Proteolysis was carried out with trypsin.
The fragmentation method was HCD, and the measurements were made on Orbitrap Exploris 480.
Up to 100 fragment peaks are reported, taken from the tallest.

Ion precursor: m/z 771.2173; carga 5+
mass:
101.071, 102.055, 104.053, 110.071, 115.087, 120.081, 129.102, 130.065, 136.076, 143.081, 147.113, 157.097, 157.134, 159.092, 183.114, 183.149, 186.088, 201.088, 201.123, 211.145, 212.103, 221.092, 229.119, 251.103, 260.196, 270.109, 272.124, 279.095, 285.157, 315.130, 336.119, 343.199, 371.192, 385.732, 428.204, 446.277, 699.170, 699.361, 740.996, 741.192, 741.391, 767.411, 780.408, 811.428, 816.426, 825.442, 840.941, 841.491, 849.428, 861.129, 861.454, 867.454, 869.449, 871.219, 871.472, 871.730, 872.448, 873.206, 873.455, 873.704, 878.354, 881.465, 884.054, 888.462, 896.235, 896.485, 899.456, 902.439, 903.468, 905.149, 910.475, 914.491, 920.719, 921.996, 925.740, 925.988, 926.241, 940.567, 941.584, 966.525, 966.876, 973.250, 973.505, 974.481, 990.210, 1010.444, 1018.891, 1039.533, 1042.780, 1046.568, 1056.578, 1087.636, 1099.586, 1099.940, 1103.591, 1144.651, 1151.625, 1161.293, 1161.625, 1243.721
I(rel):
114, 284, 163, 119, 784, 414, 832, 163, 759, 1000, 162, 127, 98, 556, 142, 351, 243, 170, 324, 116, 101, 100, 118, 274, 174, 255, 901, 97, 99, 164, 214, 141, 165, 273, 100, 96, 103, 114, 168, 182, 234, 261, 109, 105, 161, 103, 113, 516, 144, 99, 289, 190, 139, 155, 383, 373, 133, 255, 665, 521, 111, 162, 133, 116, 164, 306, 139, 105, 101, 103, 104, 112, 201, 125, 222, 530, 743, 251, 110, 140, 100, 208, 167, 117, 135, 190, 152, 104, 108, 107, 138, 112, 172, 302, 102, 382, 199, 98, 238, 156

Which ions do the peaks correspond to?
y1 +K at 147.113, y2 +I at 260.196, y3 +W at 446.277, y6(2+) +PNL at 385.732, y7 +A at 841.491, y8 +V at 940.567, y9 +F at 1087.636, y10 +G at 1144.651, y11 +V at 1243.721, y18(2+) at 1046.568, y20(2+) +PI at 1151.625, y27(3+) at 1018.891, y28(3+) +L at 1056.578, y29(3+) +E at 1099.586, y31(3+) +GQ at 1161.293, b2 +AA at 143.081, b3 +E at 272.124, b4 +V at 371.192, b25(3+) at 903.468, y1-H2O at 129.102, b17-NH3(2+) at 872.448, a2 at 115.087, a4 at 343.199, int VGQ at 285.157, int GQE at 315.130, imm Q at 101.071, imm E at 102.055, imm H at 110.071, imm F at 120.081, imm Y at 136.076, imm W at 159.092, y31(3+) M+1 at 1161.625

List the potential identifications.
AAEVGQELSASHELKPIAQETQKYVGFVAPNLWIK
Assignment confidence: confident, 99%

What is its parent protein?
Uncharacterized protein (Amuc_1099, B2UR40), residues 57 to 91.

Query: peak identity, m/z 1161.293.
The peak at m/z 1161.293 belongs to y31(3+), i.e. the last 31 residues (GQELSASHELKPIAQETQKYVGFVAPNLWIK), charge 3+.